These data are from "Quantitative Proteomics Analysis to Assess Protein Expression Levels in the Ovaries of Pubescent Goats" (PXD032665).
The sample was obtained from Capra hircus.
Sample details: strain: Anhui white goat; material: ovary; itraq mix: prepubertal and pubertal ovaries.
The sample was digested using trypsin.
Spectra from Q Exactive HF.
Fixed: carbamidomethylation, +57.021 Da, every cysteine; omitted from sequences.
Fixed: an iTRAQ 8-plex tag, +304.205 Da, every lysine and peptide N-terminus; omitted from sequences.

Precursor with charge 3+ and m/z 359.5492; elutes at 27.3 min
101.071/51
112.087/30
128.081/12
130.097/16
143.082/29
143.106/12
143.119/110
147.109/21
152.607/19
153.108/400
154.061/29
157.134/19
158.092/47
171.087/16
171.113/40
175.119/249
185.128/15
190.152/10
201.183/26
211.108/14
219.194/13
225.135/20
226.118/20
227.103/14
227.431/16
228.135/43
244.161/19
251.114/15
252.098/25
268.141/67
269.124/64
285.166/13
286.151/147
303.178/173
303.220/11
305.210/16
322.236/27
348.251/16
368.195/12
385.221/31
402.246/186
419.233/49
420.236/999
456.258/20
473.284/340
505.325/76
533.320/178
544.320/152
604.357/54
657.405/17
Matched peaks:
b1	420.24
y4	473.28
y1	175.12
y3	402.25
b2	533.32
y2	303.18
y5	544.32
y2-NH3	286.15
internal-AV-CO	143.12
a2	505.33
b3	604.36
immonium Q	101.07
y1-NH3	158.09
internal-VQ	228.14
internal-AV	171.11
y3-NH3	385.22
immonium R-NH3	112.09
internal-AA	143.08
y4-NH3	456.26
internal-LA-CO	157.13
y6	657.41
tag ion	305.21
internal-LA	185.13
y2-H2O	285.17
Peptide call: DLAAVQR
ID confidence: 99%
PTMs: only the fixed ones
Elemental formula: C39[13C]7H81N14[15N]O14
Mass error: -3.2 ppm
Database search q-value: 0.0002
Measured neutral mass: 1075.626 Da